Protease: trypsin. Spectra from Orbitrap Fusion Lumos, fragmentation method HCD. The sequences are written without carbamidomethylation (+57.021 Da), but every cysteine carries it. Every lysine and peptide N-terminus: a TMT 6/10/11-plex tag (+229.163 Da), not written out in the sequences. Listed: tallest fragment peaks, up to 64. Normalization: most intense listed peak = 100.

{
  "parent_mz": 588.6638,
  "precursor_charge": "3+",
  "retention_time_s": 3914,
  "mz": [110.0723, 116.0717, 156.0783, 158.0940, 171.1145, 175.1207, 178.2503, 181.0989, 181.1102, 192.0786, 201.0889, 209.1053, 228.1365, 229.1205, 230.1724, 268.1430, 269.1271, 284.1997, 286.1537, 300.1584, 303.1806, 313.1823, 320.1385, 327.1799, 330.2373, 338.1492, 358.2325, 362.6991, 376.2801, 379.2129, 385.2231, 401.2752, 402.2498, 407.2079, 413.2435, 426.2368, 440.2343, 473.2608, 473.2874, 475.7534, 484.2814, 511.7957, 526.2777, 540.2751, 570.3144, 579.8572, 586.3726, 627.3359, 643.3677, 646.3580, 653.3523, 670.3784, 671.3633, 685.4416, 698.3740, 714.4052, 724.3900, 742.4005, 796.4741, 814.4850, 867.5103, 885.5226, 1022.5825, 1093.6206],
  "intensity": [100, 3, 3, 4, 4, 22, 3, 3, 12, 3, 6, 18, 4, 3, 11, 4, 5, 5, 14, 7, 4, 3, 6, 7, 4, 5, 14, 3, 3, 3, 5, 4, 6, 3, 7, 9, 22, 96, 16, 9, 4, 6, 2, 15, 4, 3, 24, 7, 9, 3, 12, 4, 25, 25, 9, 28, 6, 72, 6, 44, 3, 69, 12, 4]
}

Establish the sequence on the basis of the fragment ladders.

The precursor, m/z 588.6638 with charge state 3+, has neutral mass 1762.970 Da.

y ladder from the C-terminus, baseline water + proton = 19.018:
y1 175.1207: +156.1029 = R
y2 303.1806: +128.0599 = Q
y3 402.2498: +99.0692 = V
y4 473.2874: +71.0376 = A
y5 586.3726: +113.0852 = L/I
y6 685.4416: +99.0690 = V
y7 814.4850: +129.0434 = E
y8 885.5226: +71.0376 = A
y9 1022.5825: +137.0599 = H
y10 1093.6206: +71.0381 = A
Remainder from the last y ion to MH+: 670.36 = an unread stretch

b series, read from the N-terminus, beginning at a proton (1.007):
b1 358.2325: +357.2252 = Q with the terminal +229.16
b2 473.2608: +115.0283 = D
b3 570.3144: +97.0536 = P
b4 671.3633: +101.0489 = T
b5 742.4005: +71.0372 = A

Peptide matched to the spectrum: QDPTAHAEVLAVQR, computed mass 1762.953 Da. These steps cannot tell L from I.

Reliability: 99%
Assignments:
175.1207 → y1
303.1806 → y2
402.2498 → y3
473.2874 → y4
586.3726 → y5
685.4416 → y6
814.4850 → y7
885.5226 → y8
1022.5825 → y9
511.7957 → y9++
1093.6206 → y10
358.2325 → b1
473.2608 → b2
570.3144 → b3
671.3633 → b4
742.4005 → b5
440.2343 → b6++
475.7534 → b7++
540.2751 → b8++
646.3580 → b10++
158.0940 → y1-NH3
286.1537 → y2-NH3
385.2231 → y3-NH3
796.4741 → y7-H2O
867.5103 → y8-H2O
653.3523 → b4-H2O
724.3900 → b5-H2O
330.2373 → a1
643.3677 → a4
714.4052 → a5
171.1145 → internal AV
181.1102 → internal AH-CO
201.0889 → internal AE
209.1053 → internal AH
228.1365 → internal VQ
229.1205 → internal EV
284.1997 → internal VLA
300.1584 → internal AEV
320.1385 → internal HAE-H2O
338.1492 → internal HAE
407.2079 → internal PTAH
413.2435 → internal AEVL
110.0723 → H immonium
230.1724 → whole tag